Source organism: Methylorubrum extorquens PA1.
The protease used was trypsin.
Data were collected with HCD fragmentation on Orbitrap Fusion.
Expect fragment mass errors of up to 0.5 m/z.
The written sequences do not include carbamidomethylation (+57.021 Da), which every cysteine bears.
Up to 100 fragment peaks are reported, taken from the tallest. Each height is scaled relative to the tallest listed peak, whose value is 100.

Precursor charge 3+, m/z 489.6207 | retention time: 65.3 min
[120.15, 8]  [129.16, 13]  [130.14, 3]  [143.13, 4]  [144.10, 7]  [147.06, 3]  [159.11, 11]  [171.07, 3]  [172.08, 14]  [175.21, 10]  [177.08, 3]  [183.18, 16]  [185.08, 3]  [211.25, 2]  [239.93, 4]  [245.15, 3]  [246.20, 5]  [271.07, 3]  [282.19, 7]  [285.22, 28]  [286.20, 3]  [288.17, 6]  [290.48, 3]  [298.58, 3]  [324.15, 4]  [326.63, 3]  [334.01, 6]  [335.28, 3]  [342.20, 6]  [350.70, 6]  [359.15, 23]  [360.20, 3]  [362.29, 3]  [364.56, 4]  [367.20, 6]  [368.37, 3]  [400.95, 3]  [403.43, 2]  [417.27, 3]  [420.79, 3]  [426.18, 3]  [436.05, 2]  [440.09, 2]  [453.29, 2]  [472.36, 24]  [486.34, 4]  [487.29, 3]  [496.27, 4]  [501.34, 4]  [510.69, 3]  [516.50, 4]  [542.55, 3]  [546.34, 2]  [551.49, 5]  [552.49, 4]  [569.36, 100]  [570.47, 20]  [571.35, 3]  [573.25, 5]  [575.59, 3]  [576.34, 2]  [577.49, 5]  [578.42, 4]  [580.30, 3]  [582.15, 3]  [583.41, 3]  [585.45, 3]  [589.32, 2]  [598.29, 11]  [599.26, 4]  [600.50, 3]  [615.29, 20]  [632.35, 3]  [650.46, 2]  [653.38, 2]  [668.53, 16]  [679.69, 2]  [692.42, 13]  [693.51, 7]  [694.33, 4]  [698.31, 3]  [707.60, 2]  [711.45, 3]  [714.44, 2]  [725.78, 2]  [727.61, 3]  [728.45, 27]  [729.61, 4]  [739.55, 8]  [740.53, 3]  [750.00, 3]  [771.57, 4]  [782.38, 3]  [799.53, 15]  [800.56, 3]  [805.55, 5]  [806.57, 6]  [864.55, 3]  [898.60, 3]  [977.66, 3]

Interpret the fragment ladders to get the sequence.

The precursor's neutral mass is 1465.840 Da, given m/z 489.6207 and charge 3+.

y-ion ladder, read starting at the C-terminus, from H2O plus a proton (19.018):
y1 175.21: +156.19 = R
y2 288.17: +112.96 = L/I
y3 359.15: +70.98 = A
y4 472.36: +113.21 = L/I
y5 569.36: +97.00 = P
y6 668.53: +99.17 = V
y7 739.55: +71.02 = A
From the final y ion to the full peptide (MH+): 727.30 = an open gap

Series: b; read from: N-terminus; start: a proton (1.007):
b(n) 501.34: +500.33 = an open gap
b(n) 615.29: +113.95 = N
b(n) 728.45: +113.16 = L/I
b(n) 799.53: +71.08 = A
b(n) 898.60: +99.07 = V

These steps get as far as (500.33 Da)NLAVPLALR, leaving the gaps open. Read L as L or I.

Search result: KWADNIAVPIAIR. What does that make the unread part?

- KWAD: calculated 500.238, observed 500.33
Peptide mass: 1465.841 Da (calculated).

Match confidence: 99%
Peaks accounted for: imm(W) = 159.11 | y(1) = 175.21 | y(5)(2+) = 285.22 | y(2) = 288.17 | y(3) = 359.15 | y(3) 13C = 360.20 | y(4) = 472.36 | b(4) = 501.34 | y(5) = 569.36 | y(5) 13C = 570.47 | b(5)-17 = 598.29 | b(5)-17 13C = 599.26 | b(5) = 615.29 | y(6) = 668.53 | b(6) = 728.45 | b(6) 13C = 729.61 | y(7) = 739.55 | y(7) 13C = 740.53 | b(7) = 799.53 | b(7) 13C = 800.56 | b(8) = 898.60